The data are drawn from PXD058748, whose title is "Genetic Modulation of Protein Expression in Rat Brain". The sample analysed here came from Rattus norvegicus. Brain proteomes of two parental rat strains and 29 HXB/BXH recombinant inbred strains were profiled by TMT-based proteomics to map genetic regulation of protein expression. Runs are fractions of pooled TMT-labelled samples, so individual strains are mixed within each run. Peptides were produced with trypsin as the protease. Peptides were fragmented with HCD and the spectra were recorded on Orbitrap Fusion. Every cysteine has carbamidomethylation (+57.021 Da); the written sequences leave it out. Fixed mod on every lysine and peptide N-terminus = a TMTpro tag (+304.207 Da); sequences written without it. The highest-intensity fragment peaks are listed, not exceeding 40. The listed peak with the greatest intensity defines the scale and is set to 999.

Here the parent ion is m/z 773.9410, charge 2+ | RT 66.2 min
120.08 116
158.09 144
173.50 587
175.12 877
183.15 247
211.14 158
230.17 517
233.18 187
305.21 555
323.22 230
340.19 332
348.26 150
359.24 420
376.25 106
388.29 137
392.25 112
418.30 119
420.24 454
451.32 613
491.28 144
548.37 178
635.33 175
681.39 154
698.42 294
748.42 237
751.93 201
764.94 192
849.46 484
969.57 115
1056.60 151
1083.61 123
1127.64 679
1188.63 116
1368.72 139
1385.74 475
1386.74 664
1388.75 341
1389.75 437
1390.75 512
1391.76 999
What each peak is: 175.12 y1 +R, 359.24 y3 +LA, 698.42 y6 +PLE, 969.57 y9 +GLT, 1056.60 y10 +S, 1127.64 y11 +A, 420.24 b1 +D, 491.28 b2 +A, 635.33 b4 +SG, 748.42 b5 +L, 849.46 b6 +T, 1188.63 b9 +PLE, 158.09 y1-17, 681.39 y6-17, 392.25 a1, 764.94 prec-18(2+), 340.19 int. PLE, 305.21 whole tag
Best match: DASGLTPLELAR (0.99)
PTMs: only the fixed ones
Formula: C61[13C]7H116N16[15N]2O22
Calculated mass: 1545.8687 Da
Error: -0.8 ppm
Explained intensity: 44%
Cleavages seen: 8 of 11
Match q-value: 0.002
Organism: Rattus norvegicus
Neutral mass: 1545.867 Da
Order not shown by the fragments: P7-E9, L10-A11